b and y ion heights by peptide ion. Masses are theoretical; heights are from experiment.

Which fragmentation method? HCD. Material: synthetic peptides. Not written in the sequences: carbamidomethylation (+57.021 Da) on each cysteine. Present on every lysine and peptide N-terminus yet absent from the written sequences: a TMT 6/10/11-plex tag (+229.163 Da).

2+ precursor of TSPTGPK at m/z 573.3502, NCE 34
(331.218, 6000) [b_1] (376.276, 700) [y_1] (418.250, 7597) [b_2] (473.328, 2700) [y_2] (530.350, 4299) [y_3] (616.350, 1400) [b_4] (631.398, 1700) [y_4] (673.372, 1400) [b_5] (728.450, 9999) [y_5] (815.482, 6298) [y_6]

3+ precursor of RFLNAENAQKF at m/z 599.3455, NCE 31
(166.086, 1000) [y_1] (193.639, 600) [b_1(2+)] (380.737, 1600) [b_4(2+)] (386.271, 400) [b_1] (416.256, 1700) [b_5(2+)] (480.777, 8500) [b_6(2+)] (523.344, 9999) [y_2] (537.798, 7402) [b_7(2+)] (573.317, 3701) [b_8(2+)] (637.346, 3000) [b_9(2+)]
(651.403, 7402) [y_3] (722.440, 5898) [y_4] (760.467, 1200) [b_4] (831.504, 800) [b_5] (836.483, 5400) [y_5] (960.546, 2099) [b_6] (965.525, 1200) [y_6] (1036.562, 700) [y_7] (1074.589, 1300) [b_7] (1145.626, 1000) [b_8]
(1273.685, 700) [b_9]

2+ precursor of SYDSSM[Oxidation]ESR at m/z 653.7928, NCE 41
(175.119, 3999) [y_1] (262.151, 9999) [y_2] (317.202, 2300) [b_1] (391.194, 1000) [y_3] (480.266, 1500) [b_2] (595.292, 9101) [b_3] (682.325, 2199) [b_4] (712.293, 600) [y_6] (769.357, 3999) [b_5] (916.392, 400) [b_6]
(1045.435, 100) [b_7]

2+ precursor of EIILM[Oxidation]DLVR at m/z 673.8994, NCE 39
(175.119, 6801) [y_1] (274.187, 400) [y_2] (359.213, 5200) [b_1] (387.271, 9999) [y_3] (472.297, 3999) [b_2] (502.298, 800) [y_4] (585.381, 5600) [b_3] (698.465, 3601) [b_4] (960.527, 1200) [b_6]

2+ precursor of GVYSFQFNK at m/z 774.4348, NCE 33
(287.192, 4699) [b_1] (376.276, 5497) [y_1] (386.260, 9999) [b_2] (490.319, 5400) [y_2] (549.323, 5898) [b_3] (636.355, 4799) [b_4] (637.387, 6000) [y_3] (783.424, 3601) [b_5] (911.482, 4099) [b_6] (912.514, 4499) [y_5]
(999.546, 4099) [y_6] (1058.551, 2199) [b_7] (1162.609, 3999) [y_7] (1172.594, 1500) [b_8] (1261.678, 700) [y_8]

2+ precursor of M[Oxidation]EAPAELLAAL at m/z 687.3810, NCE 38
(132.102, 400) [y_1] (203.139, 600) [y_2] (274.176, 100) [y_3] (377.206, 200) [b_1] (506.248, 400) [b_2] (577.285, 3899) [b_3] (745.375, 1700) [b_5] (874.418, 9999) [b_6] (987.502, 4399) [b_7] (1100.586, 200) [b_8]

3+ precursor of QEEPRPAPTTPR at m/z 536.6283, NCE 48
(175.119, 5000) [y_1] (272.172, 3798) [y_2] (286.164, 1200) [y_5(2+)] (358.229, 7299) [b_1] (370.208, 400) [y_7(2+)] (373.219, 800) [y_3] (435.238, 1700) [b_5(2+)] (448.259, 400) [y_8(2+)] (474.267, 900) [y_4] (483.764, 200) [b_6(2+)]
(487.271, 9999) [b_2] (496.785, 5497) [y_9(2+)] (519.282, 1999) [b_7(2+)] (561.307, 200) [y_10(2+)] (567.809, 200) [b_8(2+)] (571.320, 3999) [y_5] (616.314, 7402) [b_3] (618.333, 600) [b_9(2+)] (625.828, 100) [y_11(2+)] (642.357, 1000) [y_6]
(713.367, 300) [b_4] (739.410, 6498) [y_7]

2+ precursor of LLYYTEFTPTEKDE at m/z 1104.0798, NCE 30
(148.060, 400) [y_1] (343.254, 9701) [b_1] (456.338, 9999) [b_2] (619.402, 9599) [b_3] (620.345, 2500) [y_3] (749.388, 1100) [y_4] (782.465, 6699) [b_4] (883.513, 2400) [b_5] (947.488, 8700) [y_6] (973.040, 1200) [b_12(2+)]
(1012.555, 3401) [b_6] (1030.553, 5297) [b_13(2+)] (1048.536, 3701) [y_7] (1159.624, 2300) [b_7] (1195.604, 2300) [y_8] (1260.671, 2500) [b_8] (1324.647, 1200) [y_9] (1425.695, 1400) [y_10] (1588.758, 800) [y_11]

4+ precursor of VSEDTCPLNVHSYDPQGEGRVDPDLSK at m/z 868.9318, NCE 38
(329.239, 1200) [b_1] (376.276, 1200) [y_1] (394.739, 200) [y_5(2+)] (416.271, 400) [b_2] (463.308, 1100) [y_2] (545.313, 700) [b_3] (576.392, 3100) [y_3] (608.348, 900) [y_9(2+)] (660.340, 2500) [b_4] (691.419, 200) [y_4]
(701.380, 300) [y_11(2+)] (710.354, 500) [y_17(3+)] (741.366, 600) [b_11(2+)] (743.376, 700) [y_18(3+)] (761.388, 1800) [b_5] (765.410, 100) [y_12(2+)] (784.882, 400) [b_12(2+)] (788.472, 6000) [y_5] (813.936, 9999) [y_13(2+)] (851.436, 100) [y_21(3+)]
(857.410, 100) [b_21(3+)] (871.450, 400) [y_14(2+)] (895.752, 300) [b_22(3+)] (921.419, 4299) [b_6] (923.928, 700) [b_14(2+)] (952.981, 600) [y_15(2+)] (996.497, 1500) [y_16(2+)] (1002.567, 200) [y_7] (1018.471, 200) [b_7] (1065.027, 1000) [y_17(2+)]
(1114.561, 200) [y_18(2+)] (1131.555, 600) [b_8] (1171.582, 200) [y_19(2+)] (1245.598, 900) [b_9] (1344.667, 600) [b_10] (1626.865, 100) [y_13]

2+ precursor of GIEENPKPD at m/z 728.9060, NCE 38
(231.098, 900) [y_2] (287.192, 2099) [b_1] (400.276, 1800) [b_2] (529.318, 2700) [b_3] (588.355, 600) [y_3] (613.861, 9999) [b_7(2+)] (658.361, 3100) [b_4] (685.408, 4299) [y_4] (772.404, 5200) [b_5] (799.451, 1200) [y_5]
(869.457, 400) [b_6] (928.494, 400) [y_6] (1057.536, 600) [y_7] (1170.620, 200) [y_8]

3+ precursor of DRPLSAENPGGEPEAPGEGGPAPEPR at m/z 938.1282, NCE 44
(175.119, 2900) [y_1] (251.153, 200) [b_2(2+)] (272.172, 9999) [y_2] (345.197, 1899) [b_1] (356.221, 100) [b_4(2+)] (399.737, 400) [b_5(2+)] (435.256, 500) [b_6(2+)] (498.267, 1999) [y_4] (499.777, 1899) [b_7(2+)] (501.298, 1400) [b_2]
(532.262, 100) [y_11(2+)] (556.799, 2400) [b_8(2+)] (569.304, 300) [y_5] (605.325, 700) [b_9(2+)] (633.836, 1200) [b_10(2+)] (662.346, 800) [b_11(2+)] (711.435, 300) [b_4] (723.378, 1300) [y_7] (726.868, 400) [b_12(2+)] (780.400, 3501) [y_8]
(798.467, 400) [b_5] (839.915, 100) [b_14(2+)] (869.504, 600) [b_6] (909.442, 700) [y_9] (966.464, 1999) [y_10] (998.547, 1999) [b_7] (1045.503, 100) [b_19(2+)] (1063.517, 4199) [y_11] (1112.590, 2800) [b_8] (1134.554, 1300) [y_12]
(1263.596, 500) [y_13] (1266.664, 400) [b_10] (1323.685, 300) [b_11] (1360.649, 1500) [y_14] (1452.728, 400) [b_12] (1678.823, 200) [b_14]

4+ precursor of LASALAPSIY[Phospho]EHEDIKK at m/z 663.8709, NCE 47
(343.254, 2300) [b_1] (367.270, 300) [y_2(2+)] (376.276, 1899) [y_1] (409.920, 300) [y_6(3+)] (414.291, 2400) [b_2] (423.812, 1700) [y_3(2+)] (481.326, 1100) [y_4(2+)] (501.323, 6201) [b_3] (533.944, 200) [y_8(3+)] (545.847, 1400) [y_5(2+)]
(572.361, 9999) [b_4] (614.377, 1300) [y_6(2+)] (678.898, 400) [y_7(2+)] (685.445, 4399) [b_5] (733.534, 300) [y_2] (756.482, 1899) [b_6] (800.413, 300) [y_8(2+)] (846.618, 400) [y_3] (940.567, 100) [b_8] (961.645, 300) [y_4]
(1090.687, 200) [y_5]